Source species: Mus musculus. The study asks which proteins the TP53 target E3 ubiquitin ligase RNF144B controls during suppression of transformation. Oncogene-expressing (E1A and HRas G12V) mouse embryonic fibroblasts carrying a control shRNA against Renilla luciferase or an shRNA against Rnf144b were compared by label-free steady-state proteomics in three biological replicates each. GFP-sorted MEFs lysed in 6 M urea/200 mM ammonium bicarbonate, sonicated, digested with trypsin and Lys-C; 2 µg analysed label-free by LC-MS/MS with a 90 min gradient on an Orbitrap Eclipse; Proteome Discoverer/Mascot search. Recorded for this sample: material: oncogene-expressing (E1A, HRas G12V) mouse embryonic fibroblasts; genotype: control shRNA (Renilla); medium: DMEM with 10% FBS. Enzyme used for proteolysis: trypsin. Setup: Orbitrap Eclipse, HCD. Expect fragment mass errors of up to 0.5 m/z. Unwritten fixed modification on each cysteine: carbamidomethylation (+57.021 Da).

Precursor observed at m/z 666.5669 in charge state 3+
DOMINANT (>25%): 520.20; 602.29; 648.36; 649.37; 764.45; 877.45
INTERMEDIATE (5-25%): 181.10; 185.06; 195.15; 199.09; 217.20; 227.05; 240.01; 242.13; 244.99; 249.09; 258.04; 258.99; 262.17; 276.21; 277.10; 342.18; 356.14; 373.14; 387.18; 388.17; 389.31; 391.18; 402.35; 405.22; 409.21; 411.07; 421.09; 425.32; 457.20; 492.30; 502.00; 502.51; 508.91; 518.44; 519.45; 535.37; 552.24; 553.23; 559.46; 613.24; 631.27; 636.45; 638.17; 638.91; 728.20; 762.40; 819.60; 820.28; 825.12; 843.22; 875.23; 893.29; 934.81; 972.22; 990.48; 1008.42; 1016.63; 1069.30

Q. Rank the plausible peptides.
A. EDDDDRDEDEDEEDEK (confidence 99%)

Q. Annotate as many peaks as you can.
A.
276.21 → y2
391.18 → y3
520.20 → y4
649.37 → y5
764.45 → y6
893.29 → y7
1008.42 → y8
762.40 → y12(2+)
508.91 → y12(3+)
820.28 → y13(2+)
877.45 → y14(2+)
934.81 → y15(2+)
244.99 → b2
990.48 → b8
553.23 → b9(2+)
373.14 → y3-H2O
631.27 → y5-H2O
227.05 → b2-H2O
342.18 → b3-H2O
457.20 → b4-H2O
728.20 → b6-H2O
843.22 → b7-H2O
217.20 → a2

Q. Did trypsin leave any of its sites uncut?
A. 1, namely after R6.

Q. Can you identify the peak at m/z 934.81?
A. That peak, m/z 934.81, is y15(2+): the last 15 residues (DDDDRDEDEDEEDEK), charge 2+.